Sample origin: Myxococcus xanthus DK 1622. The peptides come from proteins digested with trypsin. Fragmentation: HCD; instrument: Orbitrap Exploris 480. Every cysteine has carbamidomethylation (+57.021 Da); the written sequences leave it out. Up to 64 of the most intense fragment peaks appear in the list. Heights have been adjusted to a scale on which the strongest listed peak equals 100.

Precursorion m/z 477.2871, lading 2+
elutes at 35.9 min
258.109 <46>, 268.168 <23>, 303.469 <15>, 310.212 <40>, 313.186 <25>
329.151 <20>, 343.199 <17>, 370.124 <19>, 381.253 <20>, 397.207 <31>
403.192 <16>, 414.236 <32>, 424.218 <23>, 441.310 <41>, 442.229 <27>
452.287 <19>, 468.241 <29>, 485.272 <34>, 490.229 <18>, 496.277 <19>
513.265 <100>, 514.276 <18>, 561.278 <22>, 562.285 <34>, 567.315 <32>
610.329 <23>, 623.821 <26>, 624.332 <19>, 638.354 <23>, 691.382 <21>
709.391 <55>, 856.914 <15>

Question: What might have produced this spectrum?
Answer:
* AEGLAAPVLL - 99%

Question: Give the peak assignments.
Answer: b3 (258.109), APV internal (268.168), PVL internal (310.212), GLAA internal (313.186), APVL internal (381.253), a5 (414.236), b5-H2O (424.218), y4 (441.310), b5 (442.229), a6 (485.272), b6 (513.265), b7 (610.329), b8-H2O (691.382), b8 (709.391)

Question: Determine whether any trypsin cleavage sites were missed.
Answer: No missed cleavages.

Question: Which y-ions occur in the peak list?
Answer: y4.